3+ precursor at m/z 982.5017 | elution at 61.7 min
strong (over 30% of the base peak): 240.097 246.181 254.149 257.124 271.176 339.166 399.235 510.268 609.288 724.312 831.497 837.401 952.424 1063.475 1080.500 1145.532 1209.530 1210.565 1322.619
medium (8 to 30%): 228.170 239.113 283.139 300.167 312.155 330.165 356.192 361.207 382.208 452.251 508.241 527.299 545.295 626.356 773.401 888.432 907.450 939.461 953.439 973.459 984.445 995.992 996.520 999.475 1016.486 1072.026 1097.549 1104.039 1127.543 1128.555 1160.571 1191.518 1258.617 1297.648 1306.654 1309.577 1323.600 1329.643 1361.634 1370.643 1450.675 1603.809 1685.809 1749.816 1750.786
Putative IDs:
#1 VK[Carbamyl]QQVISEIKGNQQLEQDLDTM[Oxidation]DVK | fairly high
Mods: carbamylation on K2 and oxidation on M22
Precursor error: +0.7 ppm
Backbone bonds with an ion: 19 of 24
From protein: Ras GTPase-activating-like protein IQGAP1 (DPMN_106592, A0A9D4K591)
Protein's organism: Dreissena polymorpha
Measured neutral mass: 2944.483 Da
Residues whose order the peaks leave open: V1-K2, S7-E8, G11-Q13, V24-K25
Peak identities: 228.170 -> y2-H2O+ | 246.181 -> y2+ | 254.149 -> b2-NH3+ | 257.124 -> QQ internal | 271.176 -> b2+ | 300.167 -> K[Carbamyl]Q internal | 312.155 -> ISE-H2O internal | 330.165 -> ISE internal | 356.192 -> QQV internal | 361.207 -> y3+ | 382.208 -> b3-NH3+ | 399.235 -> b3+ | 508.241 -> y4+ | 510.268 -> b4-NH3+ | 527.299 -> b4+ | 545.295 -> y5-CH4SO+ | 609.288 -> y5+ | 626.356 -> b5+ | 724.312 -> y6+ | 773.401 -> y7-CH4SO+ | 837.401 -> y7+ | 888.432 -> y8-CH4SO+ | 907.450 -> y16-CH4SO++ | 939.461 -> y16++ | 952.424 -> y8+ | 995.992 -> y17++ | 1016.486 -> y9-CH4SO+ | 1063.475 -> y9-NH3+ | 1072.026 -> y19-CH4SO++ | 1080.500 -> y9+ | 1104.039 -> y19++ | 1145.532 -> y10-CH4SO+ | 1160.571 -> y20++ | 1191.518 -> y10-H2O+ | 1209.530 -> y10+ | 1258.617 -> y11-CH4SO+ | 1322.619 -> y11+ | 1329.643 -> y23-NH3++ | 1450.675 -> y12+ | 1685.809 -> y15-CH4SO+ | 1749.816 -> y15+

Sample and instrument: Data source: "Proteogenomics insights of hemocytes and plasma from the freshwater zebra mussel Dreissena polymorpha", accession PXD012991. Species: Dreissena polymorpha. Protease for the digest: trypsin. Recorded on Q Exactive.